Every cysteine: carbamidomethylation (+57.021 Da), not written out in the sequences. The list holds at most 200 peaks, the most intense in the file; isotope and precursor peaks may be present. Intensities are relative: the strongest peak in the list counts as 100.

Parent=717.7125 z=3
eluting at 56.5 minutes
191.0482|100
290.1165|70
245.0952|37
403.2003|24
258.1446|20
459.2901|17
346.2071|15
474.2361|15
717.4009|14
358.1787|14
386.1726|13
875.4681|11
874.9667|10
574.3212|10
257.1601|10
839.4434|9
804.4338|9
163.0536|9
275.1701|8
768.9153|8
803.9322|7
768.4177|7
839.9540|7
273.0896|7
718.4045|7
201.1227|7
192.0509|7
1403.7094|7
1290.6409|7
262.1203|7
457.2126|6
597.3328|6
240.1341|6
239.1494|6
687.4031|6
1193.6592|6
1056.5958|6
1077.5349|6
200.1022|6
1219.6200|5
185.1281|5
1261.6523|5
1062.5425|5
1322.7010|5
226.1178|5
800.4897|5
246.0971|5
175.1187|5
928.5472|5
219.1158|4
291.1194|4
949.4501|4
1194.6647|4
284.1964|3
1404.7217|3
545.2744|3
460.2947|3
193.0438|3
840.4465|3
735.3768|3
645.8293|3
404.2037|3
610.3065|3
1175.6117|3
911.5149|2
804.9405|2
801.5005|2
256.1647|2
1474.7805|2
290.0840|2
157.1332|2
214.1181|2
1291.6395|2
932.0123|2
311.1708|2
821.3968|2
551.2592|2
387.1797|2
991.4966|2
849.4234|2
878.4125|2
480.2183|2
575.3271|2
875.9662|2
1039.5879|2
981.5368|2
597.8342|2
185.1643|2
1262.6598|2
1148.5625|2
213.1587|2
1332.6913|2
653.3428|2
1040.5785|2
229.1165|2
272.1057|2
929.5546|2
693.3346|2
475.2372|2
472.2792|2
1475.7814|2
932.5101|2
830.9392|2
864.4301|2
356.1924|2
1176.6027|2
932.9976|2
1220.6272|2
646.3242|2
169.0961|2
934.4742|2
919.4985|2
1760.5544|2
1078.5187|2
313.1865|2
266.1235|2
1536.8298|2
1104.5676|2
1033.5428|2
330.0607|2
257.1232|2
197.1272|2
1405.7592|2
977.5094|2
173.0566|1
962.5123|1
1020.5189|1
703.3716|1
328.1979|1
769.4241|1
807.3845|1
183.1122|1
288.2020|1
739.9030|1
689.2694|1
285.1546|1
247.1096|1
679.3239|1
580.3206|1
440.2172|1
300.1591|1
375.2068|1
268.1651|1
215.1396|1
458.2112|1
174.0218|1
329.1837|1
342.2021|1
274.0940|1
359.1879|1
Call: [Carbamyl]-M[Oxidation]VLAAAGGVEHQQLLDLAQK
Estimated confidence: secure
Other candidates: none
Modified residues: carbamylation on the N-terminus and oxidation on M1 | Molecular formula: C92H155N27O30S | Precursor mass error: +0.1 ppm | Intensity explained: 63% | Source protein: Cytochrome b-c1 complex subunit 1, mitochondrial (UQCRC1, P31930) | Taxon: Homo sapiens | Stretches of unproven order: G8-V9, Q19-K20
Fragment assignments: 275.17 = y2+ | 346.21 = y3+ | 459.29 = y4+ | 574.32 = y5+ | 687.40 = y6+ | 800.49 = y7+ | 928.55 = y8+ | 1056.60 = y9+ | 1193.66 = y10+ | 597.33 = y10++ | 1322.70 = y11+ | 739.90 = y13++ | 768.42 = y14++ | 803.93 = y15++ | 839.44 = y16++ | 874.97 = y17++ | 191.05 = b1+ | 290.12 = b2+ | 403.20 = b3+ | 474.24 = b4+ | 545.27 = b5+ | 257.16 = y2-H2O+ | 258.14 = y2-NH3+ | 328.20 = y3-H2O+ | 329.18 = y3-NH3+ | 911.51 = y8-NH3+ | 1039.59 = y9-NH3+ | 653.34 = y11-NH3++ | 830.94 = y16-NH3++ | 226.12 = b2-CH4SO+ | 272.11 = b2-H2O+ | 163.05 = a1+ | 262.12 = a2+ | 375.21 = a3+ | 157.13 = internal-LA-CO | 185.13 = internal-LA | 185.16 = internal-VL-CO | 200.10 = internal-AQ | 201.12 = internal-VE-CO | 213.16 = internal-VL | 214.12 = internal-AAA | 229.12 = internal-VE | 256.16 = internal-LAA | 257.12 = internal-QQ | 266.12 = internal-HQ | 284.20 = internal-VLA | 285.15 = internal-AGGV | 313.19 = internal-LAQ | 342.20 = internal-LLD | 192.05 = b1+ 13C | 291.12 = b2+ 13C | 404.20 = b3+ 13C | 460.29 = y4+ 13C | 475.24 = b4+ 13C | 575.33 = y5+ 13C | 597.83 = y10++ 13C | 768.92 = y14++ 13C | 804.43 = y15++ 13C | 804.94 = y15++ 13C2 | 875.47 = y17++ 13C | 875.97 = y17++ 13C2 | 929.55 = y8+ 13C | 1194.66 = y10+ 13C

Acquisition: The sample was sourced from Homo sapiens. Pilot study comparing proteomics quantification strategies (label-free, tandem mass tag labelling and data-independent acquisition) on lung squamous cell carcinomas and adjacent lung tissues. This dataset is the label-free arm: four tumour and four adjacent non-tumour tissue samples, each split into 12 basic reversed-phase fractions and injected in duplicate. The sample: material: lung tissue; clinical group: lung squamous cell carcinoma tumor; method: label-free LC-MS/MS, Q Exactive, basic reversed-phase fractionation; fraction: bRPLC fraction 06. Protease used: trypsin. Precursor fragmentation: HCD.